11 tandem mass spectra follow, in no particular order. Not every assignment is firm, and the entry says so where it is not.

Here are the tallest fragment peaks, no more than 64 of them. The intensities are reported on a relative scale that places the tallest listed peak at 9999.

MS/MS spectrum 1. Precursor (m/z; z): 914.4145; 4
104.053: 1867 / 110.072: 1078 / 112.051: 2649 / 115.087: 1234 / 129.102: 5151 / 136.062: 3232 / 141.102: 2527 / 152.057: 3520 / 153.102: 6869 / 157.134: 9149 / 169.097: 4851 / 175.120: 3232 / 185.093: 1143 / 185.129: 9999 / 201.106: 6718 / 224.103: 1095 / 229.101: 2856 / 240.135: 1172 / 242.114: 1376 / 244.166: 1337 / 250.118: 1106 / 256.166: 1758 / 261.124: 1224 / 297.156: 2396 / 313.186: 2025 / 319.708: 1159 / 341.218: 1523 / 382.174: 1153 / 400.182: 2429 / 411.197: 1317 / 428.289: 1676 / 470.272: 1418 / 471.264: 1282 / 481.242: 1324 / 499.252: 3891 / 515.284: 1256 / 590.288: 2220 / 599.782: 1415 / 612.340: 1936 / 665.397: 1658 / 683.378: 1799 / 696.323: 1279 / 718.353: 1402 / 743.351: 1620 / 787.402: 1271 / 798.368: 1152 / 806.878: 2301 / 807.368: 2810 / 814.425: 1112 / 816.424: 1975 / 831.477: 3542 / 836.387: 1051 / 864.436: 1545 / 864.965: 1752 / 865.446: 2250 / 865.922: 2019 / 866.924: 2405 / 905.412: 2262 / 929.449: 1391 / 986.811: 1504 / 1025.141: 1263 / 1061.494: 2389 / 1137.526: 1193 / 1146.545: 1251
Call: AIAPMPGSS[Phospho]AVIAPSKSAGTS[Phospho]PTESHGVSNNPSSGSR at M+1
Estimated probability: 0.15
Next best: AIAPMPGS[Phospho]SAVIAPSKSAGTS[Phospho]PTESHGVSNNPSSGSR at M+1 - 0.10
What each peak is, assuming the first:
y1 175.120
y6 590.288
y9 905.412
y11 1061.494
y12++ 599.782
y16++ 806.878
b2 185.129
b3 256.166
y16-NH3++ 798.368
b20-NH3++ 929.449
a2 157.134
internal PGS-H2O 224.103
internal PGS 242.114
internal PSK 313.186
imm. M 104.053
imm. H 110.072

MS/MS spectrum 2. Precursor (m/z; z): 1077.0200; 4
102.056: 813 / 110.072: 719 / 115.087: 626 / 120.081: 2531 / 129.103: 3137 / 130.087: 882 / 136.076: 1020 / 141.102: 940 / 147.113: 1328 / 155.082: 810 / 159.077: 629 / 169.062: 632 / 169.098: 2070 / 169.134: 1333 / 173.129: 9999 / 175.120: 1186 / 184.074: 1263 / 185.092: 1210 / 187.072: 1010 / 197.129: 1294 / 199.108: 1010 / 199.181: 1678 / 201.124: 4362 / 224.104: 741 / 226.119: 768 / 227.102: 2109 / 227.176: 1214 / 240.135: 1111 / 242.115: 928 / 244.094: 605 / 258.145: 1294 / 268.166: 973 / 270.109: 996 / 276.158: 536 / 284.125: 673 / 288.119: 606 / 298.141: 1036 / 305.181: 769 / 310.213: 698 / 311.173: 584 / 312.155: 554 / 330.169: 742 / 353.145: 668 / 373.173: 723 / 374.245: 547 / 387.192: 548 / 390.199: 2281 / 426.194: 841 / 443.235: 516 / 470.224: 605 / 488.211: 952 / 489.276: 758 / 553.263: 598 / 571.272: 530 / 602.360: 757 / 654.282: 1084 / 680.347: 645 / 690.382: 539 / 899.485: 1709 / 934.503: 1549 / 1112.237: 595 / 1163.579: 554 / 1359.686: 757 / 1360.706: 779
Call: SIEGT[Phospho]TGPEPVLVGEKGEKGDSSAGSRPDSATEVPAELVNEK at M+1
Estimated probability: 0.90
Next best: none
Modified residues: phosphorylation on T5 | Matched intensity: 47% | Cleavages seen: 9 of 41 | Order taken from the database: S1-I2, T5-V34, P35-E37
What each peak is:
y1 147.113
y2 276.158
y3 390.199
y4 489.276
y5 602.360
y8 899.485
b2 201.124
b3 330.169
b4 387.192
y1-H2O 129.103
y1-NH3 130.087
y2-H2O 258.145
y3-NH3 373.173
b3-H2O 312.155
b5-H3PO4 470.224
b6-H3PO4 571.272
b12-H3PO4 1163.579
a2 173.129
internal VPA 268.166
internal GPE 284.125
internal PAE 298.141
internal PVL 310.213
imm. E 102.056

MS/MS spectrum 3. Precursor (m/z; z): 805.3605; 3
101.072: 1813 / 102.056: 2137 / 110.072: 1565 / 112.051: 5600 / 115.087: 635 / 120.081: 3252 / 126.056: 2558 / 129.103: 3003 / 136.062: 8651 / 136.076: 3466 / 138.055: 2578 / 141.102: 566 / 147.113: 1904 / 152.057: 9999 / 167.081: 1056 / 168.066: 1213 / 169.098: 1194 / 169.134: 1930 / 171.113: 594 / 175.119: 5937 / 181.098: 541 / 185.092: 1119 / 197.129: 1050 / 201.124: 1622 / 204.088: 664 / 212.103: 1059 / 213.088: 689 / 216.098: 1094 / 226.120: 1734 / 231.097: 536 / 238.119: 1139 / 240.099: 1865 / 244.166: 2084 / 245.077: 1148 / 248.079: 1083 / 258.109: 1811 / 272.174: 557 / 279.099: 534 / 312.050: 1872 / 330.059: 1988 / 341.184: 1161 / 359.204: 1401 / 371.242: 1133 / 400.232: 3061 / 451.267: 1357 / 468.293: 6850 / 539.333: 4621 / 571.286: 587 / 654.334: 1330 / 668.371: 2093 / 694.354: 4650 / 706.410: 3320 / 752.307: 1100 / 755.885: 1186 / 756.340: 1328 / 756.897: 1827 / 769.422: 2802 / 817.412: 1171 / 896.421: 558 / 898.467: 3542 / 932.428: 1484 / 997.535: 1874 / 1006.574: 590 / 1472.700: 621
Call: TNS[Phospho]RNVYDEQEVETEAPPVR at M+1
Estimated probability: 0.90
Next best: T[Phospho]NSRNVYDEQEVETEAPPVR at M+1 - 0.10
Modified residues: phosphorylation on S3 | Matched intensity: 32% | Cleavages seen: 10 of 19 | Source protein: BAR domain-containing protein (NCU01068, Q1K8A1) | Location: 275-294 | Order taken from the database: T1-N2, S3-V6, Y7-E11, P18-V19
What each peak is, assuming the first:
y1 175.119
y3 371.242
y4 468.293
y5 539.333
y6 668.371
y7 769.422
y8 898.467
y9 997.535
b2 216.098
b6 752.307
y4-NH3 451.267
b6-H3PO4 654.334
b8-H3PO4 932.428
imm. Q 101.072
imm. E 102.056
imm. Y 136.076

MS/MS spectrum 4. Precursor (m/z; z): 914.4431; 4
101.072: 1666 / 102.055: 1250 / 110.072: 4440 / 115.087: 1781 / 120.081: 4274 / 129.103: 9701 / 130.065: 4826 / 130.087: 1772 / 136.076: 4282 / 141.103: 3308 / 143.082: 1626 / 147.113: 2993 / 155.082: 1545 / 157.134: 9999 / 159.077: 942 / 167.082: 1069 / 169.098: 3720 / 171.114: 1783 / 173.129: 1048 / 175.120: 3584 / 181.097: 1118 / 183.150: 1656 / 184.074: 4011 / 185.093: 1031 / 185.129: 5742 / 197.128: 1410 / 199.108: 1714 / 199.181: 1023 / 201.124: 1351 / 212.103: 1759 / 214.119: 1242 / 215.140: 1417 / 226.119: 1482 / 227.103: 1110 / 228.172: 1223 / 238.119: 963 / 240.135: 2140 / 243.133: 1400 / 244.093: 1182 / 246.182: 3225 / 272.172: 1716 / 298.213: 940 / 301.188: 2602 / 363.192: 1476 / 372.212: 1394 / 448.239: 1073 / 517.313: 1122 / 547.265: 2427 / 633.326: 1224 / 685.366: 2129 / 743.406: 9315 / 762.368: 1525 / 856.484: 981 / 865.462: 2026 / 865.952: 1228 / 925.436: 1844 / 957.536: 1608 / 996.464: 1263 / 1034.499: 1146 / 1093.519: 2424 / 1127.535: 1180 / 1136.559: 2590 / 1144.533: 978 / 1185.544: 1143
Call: RHS[Phospho]PSTASLDQPLVREEAAEDPTQTLPELTQR at M+2
Estimated probability: 0.60
Next best: RHS[Phospho]PSTASLDQPLVREEAAEDPTQ[Deamidated]TLPELTQR at M+1 - 0.20
What each peak is, assuming the first:
y1 175.120
y4 517.313
y6 743.406
y6++ 372.212
y7 856.484
y8 957.536
b21++ 1185.544
b3-H3PO4 363.192
b5-H3PO4 547.265
b10-H3PO4 1034.499
b21-H3PO4++ 1136.559
imm. Q 101.072
imm. E 102.055
imm. H 110.072

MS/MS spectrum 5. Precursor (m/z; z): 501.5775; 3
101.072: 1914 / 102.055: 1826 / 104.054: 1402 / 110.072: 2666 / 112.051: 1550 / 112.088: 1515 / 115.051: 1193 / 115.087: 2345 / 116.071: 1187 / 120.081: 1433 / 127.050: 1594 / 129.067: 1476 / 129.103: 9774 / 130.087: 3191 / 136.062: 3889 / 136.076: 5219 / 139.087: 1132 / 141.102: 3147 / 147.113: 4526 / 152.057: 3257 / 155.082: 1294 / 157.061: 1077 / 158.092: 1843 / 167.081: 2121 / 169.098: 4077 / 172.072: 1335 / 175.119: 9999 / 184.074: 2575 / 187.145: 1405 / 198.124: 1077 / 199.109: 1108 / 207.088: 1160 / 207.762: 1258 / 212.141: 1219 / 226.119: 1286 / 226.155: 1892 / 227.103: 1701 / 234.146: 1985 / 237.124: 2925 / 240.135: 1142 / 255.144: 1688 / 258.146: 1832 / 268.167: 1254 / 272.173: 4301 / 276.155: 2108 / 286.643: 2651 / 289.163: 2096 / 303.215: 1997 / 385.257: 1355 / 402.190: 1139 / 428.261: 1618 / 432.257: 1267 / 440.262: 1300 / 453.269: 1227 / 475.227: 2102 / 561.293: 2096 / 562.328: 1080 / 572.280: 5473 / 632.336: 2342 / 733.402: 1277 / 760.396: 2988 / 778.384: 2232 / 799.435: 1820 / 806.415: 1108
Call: GNPKS[Phospho]PVAVPGENR at M+1
Estimated probability: 0.80
Next best: none
What each peak is:
y1 175.119
y2 289.163
y4 475.227
y5 572.280
y5++ 286.643
b2 172.072
y1-NH3 158.092
b8-H3PO4 733.402
imm. E 102.055
imm. R-NH3 112.088

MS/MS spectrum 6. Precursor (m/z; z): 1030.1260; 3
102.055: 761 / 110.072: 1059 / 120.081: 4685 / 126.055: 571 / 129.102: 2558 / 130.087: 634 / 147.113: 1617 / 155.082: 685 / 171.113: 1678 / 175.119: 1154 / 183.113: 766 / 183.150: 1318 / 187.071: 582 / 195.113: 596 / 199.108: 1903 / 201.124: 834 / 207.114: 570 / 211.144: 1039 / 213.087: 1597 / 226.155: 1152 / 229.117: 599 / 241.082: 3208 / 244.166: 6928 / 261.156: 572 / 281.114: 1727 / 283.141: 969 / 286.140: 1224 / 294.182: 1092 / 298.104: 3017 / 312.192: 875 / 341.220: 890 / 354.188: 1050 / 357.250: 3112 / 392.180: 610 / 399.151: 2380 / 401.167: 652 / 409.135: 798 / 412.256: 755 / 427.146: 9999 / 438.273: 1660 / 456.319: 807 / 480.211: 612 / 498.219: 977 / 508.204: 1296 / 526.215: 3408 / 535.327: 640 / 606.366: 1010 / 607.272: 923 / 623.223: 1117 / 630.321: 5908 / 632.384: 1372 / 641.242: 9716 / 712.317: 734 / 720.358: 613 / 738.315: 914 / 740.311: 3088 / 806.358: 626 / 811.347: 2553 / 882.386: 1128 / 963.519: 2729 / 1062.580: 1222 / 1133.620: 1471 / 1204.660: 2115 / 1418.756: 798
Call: TPLPPIEGESEPSEGHEMLNMT[Phospho]PPSSSR at M+2
Estimated probability: 0.50
Next best: none
What each peak is:
y1 175.119
y6 630.321
b2 199.108
b3 312.192
b3-H2O 294.182
a2 171.113
imm. E 102.055
imm. H 110.072

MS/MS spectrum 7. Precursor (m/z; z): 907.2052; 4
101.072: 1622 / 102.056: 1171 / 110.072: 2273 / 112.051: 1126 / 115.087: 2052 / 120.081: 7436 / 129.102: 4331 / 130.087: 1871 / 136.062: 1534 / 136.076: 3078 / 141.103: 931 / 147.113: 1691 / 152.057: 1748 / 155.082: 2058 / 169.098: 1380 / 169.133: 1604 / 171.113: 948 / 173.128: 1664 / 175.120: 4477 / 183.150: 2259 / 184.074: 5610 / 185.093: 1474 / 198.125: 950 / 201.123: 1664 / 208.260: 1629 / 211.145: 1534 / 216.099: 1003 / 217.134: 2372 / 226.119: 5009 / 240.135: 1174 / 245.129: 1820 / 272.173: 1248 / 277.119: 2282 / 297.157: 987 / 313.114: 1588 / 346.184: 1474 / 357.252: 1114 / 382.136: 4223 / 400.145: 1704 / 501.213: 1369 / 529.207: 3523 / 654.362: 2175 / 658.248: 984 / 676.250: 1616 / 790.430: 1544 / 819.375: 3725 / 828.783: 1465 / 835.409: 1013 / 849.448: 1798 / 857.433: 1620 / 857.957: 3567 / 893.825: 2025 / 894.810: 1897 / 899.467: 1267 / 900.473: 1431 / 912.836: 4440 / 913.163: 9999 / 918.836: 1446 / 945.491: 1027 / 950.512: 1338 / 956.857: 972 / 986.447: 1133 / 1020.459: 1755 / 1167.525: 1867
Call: unassigned

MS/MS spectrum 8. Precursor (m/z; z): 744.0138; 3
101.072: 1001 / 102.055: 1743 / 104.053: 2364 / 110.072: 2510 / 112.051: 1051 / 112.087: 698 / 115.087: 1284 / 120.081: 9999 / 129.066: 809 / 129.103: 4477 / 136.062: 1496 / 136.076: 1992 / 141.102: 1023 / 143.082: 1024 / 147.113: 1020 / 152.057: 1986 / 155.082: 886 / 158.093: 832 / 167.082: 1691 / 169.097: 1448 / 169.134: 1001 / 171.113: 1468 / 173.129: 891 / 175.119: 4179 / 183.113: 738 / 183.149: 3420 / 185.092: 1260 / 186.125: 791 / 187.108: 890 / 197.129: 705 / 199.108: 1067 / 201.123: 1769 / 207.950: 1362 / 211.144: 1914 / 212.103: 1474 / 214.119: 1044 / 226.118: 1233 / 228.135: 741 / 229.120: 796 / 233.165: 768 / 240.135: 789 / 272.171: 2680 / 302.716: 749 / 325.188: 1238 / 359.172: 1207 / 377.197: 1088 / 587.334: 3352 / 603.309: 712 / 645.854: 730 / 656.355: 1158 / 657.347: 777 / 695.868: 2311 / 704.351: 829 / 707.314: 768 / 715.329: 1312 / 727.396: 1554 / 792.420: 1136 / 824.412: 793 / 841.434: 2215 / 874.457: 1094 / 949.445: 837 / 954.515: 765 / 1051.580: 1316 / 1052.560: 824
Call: YPNFANLEMPLNAS[Phospho]PIAMR at M+1
Estimated probability: 0.99
Next best: none
Modified residues: phosphorylation on S14 | Matched intensity: 38% | Cleavages seen: 5 of 18 | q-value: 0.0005 | Source protein: Spa2-like protein (spa2, V5IQM7) | Location: 204-222 | Order taken from the database: Y1-N6, L7-E8, M9-S14, P15-I16, A17-M18
What each peak is:
y1 175.119
y3 377.197
y5 587.334
b6 707.314
b8 949.445
y1-NH3 158.093
y6-H3PO4 656.355
y7-H3PO4 727.396
y8-H3PO4 841.434
y9-H3PO4 954.515
y10-H3PO4 1051.580
internal PLN 325.188
internal PNF 359.172
imm. E 102.055
imm. M 104.053
imm. R-NH3 112.087
imm. F 120.081
imm. Y 136.076

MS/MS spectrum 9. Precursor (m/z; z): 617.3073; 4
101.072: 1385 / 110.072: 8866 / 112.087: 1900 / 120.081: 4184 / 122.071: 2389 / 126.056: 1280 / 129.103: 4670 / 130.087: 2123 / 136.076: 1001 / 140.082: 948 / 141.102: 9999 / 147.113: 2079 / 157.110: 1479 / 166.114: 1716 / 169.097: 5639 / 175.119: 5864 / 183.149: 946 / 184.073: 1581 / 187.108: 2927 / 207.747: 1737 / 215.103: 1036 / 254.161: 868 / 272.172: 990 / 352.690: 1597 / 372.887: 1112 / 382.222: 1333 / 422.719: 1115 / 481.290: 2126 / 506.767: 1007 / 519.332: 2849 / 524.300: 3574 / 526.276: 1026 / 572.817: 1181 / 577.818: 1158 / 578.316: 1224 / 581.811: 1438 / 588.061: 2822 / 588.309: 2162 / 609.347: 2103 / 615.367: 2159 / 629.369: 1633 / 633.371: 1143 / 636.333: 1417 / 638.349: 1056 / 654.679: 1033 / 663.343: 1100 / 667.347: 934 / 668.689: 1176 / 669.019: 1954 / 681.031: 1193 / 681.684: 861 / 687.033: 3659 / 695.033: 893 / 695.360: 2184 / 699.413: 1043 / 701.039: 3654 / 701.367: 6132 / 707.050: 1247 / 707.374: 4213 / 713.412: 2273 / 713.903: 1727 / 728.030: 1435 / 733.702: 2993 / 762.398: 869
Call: RPQVQPSTS[Phospho]APTRPSSYVDRR at M+1
Estimated probability: 0.25
Next best: RPQVQPS[Phospho]TSAPTRPSSYVDRR at M+1 - 0.25; RPQVQPST[Phospho]SAPTRPSSYVDRR at M+1 - 0.15; RPQVQPSTSAPTRPSS[Phospho]YVDRR at M+1 - 0.05
What each peak is, assuming the first:
y1 175.119
y2++ 166.114
y11++ 667.347
b2 254.161
b3 382.222
b4 481.290
b5 609.347
y1-H2O 157.110
imm. Q 101.072
imm. R-NH3 112.087
imm. Y 136.076

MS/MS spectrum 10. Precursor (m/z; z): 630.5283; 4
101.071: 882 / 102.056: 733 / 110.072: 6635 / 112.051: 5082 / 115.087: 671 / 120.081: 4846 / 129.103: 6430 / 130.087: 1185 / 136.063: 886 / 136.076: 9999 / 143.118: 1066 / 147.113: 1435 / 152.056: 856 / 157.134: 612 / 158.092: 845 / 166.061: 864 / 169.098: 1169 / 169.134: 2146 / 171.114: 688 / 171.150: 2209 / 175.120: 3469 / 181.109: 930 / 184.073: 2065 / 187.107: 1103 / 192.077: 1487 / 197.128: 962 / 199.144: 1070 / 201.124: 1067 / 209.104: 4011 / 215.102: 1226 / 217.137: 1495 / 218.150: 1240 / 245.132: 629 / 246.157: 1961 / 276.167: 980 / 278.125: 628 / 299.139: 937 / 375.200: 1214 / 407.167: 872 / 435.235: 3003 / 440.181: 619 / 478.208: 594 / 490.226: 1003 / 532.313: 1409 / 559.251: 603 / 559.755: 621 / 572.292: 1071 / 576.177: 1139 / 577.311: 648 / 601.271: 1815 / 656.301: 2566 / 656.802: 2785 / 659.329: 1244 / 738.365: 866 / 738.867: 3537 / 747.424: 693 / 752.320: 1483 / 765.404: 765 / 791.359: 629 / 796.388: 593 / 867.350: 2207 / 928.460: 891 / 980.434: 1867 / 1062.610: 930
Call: IMSGT[Phospho]PPVYYQSGSSSHSHPYR at M+1
Estimated probability: 0.35
Next best: IMSGTPPVYY[Phospho]QSGSSSHSHPYR at M+1 - 0.25; IMS[Phospho]GTPPVYYQSGSSSHSHPYR at M+1 - 0.15; IMSGTPPVY[Phospho]YQSGSSSHSHPYR at M+1 - 0.10
What each peak is, assuming the first:
y1 175.120
y3 435.235
y4 572.292
y5 659.329
y6 796.388
y11++ 601.271
b2 245.132
y1-NH3 158.092
y12-H2O++ 656.301
b8-H3PO4 765.404
b9-H3PO4 928.460
a2 217.137
imm. Q 101.071
imm. H 110.072
imm. Y 136.076
y12-H2O++ isotope 656.802

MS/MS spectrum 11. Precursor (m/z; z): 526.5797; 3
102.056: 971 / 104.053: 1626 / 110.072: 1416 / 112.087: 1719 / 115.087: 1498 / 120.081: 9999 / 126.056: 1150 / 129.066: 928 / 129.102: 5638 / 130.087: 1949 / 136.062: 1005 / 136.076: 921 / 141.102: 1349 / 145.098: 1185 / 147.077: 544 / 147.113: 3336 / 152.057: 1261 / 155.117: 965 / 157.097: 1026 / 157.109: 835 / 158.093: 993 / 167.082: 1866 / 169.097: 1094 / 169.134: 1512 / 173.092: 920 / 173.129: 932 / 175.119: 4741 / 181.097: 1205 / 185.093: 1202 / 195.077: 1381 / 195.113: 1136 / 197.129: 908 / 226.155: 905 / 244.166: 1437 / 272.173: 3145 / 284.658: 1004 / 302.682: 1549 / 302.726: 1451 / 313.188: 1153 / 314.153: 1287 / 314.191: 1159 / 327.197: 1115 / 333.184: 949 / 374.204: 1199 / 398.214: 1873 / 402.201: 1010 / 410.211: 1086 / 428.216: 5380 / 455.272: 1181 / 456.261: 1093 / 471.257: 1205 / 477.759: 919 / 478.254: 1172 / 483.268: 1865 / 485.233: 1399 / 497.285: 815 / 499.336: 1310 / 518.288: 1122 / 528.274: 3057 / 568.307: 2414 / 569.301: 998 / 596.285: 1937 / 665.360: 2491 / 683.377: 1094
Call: MPPVGNFAPPPS[Phospho]ASK at M+1
Estimated probability: 0.55
Next best: MPPVGNFAPPPSAS[Phospho]K at M+1 - 0.30
Source protein: Paired amphipathic helix protein Sin3a (NCU02578, V5IRH1) | Location: 547-561
What each peak is, assuming the first:
y1 147.113
b6 596.285
y1-H2O 129.102
y1-NH3 130.087
y4-H3PO4 374.204
y5-H3PO4 471.257
y6-H3PO4 568.307
y6-H3PO4++ 284.658
y7-H3PO4 665.360
y7-H3PO4++ 333.184
imm. M 104.053
imm. F 120.081

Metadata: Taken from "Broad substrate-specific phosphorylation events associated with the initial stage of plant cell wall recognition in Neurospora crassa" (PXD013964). The sample was sourced from Neurospora crassa. enzyme=trypsin. For these measurements the instrument was Q Exactive.